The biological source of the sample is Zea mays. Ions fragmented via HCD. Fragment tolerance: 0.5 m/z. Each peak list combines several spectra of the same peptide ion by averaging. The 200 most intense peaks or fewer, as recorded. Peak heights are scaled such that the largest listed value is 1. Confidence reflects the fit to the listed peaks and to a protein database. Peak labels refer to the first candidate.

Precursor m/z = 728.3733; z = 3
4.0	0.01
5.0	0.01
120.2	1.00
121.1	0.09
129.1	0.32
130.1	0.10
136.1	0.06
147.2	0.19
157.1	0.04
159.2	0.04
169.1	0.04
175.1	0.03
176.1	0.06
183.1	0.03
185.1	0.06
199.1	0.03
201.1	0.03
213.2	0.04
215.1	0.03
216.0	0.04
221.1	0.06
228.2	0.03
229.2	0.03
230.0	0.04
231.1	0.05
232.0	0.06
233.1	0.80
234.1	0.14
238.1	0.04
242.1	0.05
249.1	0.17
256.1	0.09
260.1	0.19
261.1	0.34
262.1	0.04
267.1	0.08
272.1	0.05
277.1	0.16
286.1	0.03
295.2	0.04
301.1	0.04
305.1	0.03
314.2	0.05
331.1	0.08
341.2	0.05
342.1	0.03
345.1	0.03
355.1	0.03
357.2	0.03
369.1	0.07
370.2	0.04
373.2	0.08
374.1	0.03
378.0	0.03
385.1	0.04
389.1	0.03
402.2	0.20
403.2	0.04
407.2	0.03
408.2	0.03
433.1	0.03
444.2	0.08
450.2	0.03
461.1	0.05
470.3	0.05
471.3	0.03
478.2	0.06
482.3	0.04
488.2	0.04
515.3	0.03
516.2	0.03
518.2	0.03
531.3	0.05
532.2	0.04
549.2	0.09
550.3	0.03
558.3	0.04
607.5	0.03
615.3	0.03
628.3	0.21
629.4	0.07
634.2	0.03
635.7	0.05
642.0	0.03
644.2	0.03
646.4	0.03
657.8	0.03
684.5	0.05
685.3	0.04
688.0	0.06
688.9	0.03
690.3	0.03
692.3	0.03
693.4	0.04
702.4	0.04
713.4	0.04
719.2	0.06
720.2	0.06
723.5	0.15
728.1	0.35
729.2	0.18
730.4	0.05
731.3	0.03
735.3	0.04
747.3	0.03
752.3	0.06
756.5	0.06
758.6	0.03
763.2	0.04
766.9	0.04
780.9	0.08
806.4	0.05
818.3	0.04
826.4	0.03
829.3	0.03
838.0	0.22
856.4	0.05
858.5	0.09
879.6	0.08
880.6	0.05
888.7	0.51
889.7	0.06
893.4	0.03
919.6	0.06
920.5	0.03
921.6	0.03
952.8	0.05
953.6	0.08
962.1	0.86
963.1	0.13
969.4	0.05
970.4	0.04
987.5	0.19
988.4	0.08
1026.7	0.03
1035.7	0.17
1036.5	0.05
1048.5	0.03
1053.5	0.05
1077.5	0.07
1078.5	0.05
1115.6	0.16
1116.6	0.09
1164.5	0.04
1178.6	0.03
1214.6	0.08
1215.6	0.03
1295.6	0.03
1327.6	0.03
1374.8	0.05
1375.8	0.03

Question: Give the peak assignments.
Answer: y1 147.2, y2 260.1, y3 373.2, y4 444.2, y5 531.3, y6 628.3, y8 858.5, y9 987.5, y10 1115.6, y11 1214.6, y13^2 723.5, y14^2 780.9, y15^2 838.0, y16^2 888.7, y17^2 962.1, y18^2 1035.7, b2 261.1, y1-18 129.1, y10-18^2 549.2, y16-18^2 879.6, a2 233.1, Imm-F 120.2, y6+i 629.4, y9+i 988.4, y10+i 1116.6, y11+i 1215.6

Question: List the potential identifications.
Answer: LFFTNDAC(+57.02)VKEETPSALLK [0.99]

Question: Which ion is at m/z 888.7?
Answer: The ion observed at m/z 888.7 is y16^2. It represents the last 16 residues (TNDACVKEETPSALLK), charge 2+.